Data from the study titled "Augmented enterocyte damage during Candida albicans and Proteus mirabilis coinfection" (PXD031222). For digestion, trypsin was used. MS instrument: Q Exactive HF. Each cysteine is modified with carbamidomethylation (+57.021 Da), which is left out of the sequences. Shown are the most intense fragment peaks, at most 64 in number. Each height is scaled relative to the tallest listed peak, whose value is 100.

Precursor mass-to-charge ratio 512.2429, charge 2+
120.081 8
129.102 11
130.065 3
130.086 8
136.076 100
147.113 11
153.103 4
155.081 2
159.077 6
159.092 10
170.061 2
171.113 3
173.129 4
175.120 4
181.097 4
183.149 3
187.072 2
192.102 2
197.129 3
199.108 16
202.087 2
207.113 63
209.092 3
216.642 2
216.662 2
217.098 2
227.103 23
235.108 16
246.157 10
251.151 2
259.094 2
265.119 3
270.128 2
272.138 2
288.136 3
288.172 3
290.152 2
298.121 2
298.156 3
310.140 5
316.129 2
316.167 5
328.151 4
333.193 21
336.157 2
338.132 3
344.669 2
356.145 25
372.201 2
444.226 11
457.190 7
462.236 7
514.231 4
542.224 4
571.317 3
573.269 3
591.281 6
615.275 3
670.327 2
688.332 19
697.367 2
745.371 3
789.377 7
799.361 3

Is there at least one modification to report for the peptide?
No, none.

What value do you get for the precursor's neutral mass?
Subtract 1.00728 from the m/z and multiply the result by 2: 1022.471 Da.

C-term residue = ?
K = lysine.

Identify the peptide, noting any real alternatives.
AYTPEEWK (0.99)

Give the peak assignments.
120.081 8 ?
129.102 11 y1-H2O
130.065 3 ?
130.086 8 y1-NH3
136.076 100 imm. Y
147.113 11 y1
153.103 4 ?
155.081 2 ?
159.077 6 ?
159.092 10 imm. W
170.061 2 ?
171.113 3 internal TP-CO
173.129 4 ?
175.120 4 ?
181.097 4 internal TP-H2O
183.149 3 ?
187.072 2 ?
192.102 2 ?
197.129 3 ?
199.108 16 internal TP
202.087 2 ?
207.113 63 a2
209.092 3 internal PE-H2O
216.642 2 ?
216.662 2 ?
217.098 2 b2-H2O
227.103 23 internal PE
235.108 16 b2
246.157 10 ?
251.151 2 ?
259.094 2 internal EE
265.119 3 internal YT
270.128 2 ?
272.138 2 ?
288.136 3 internal EW-CO
288.172 3 ?
290.152 2 ?
298.121 2 internal EW-H2O
298.156 3 ?
310.140 5 internal TPE-H2O
316.129 2 internal EW
316.167 5 y2-NH3
328.151 4 internal TPE
333.193 21 y2
336.157 2 b3
338.132 3 internal PEE-H2O
344.669 2 y5^2+
356.145 25 internal PEE
372.201 2 ?
444.226 11 y3-H2O
457.190 7 internal TPEE
462.236 7 y3
514.231 4 ?
542.224 4 internal PEEW
571.317 3 ?
573.269 3 y4-H2O
591.281 6 y4
615.275 3 ?
670.327 2 y5-H2O
688.332 19 y5
697.367 2 ?
745.371 3 ?
789.377 7 y6
799.361 3 ?

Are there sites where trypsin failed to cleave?
Count: 0.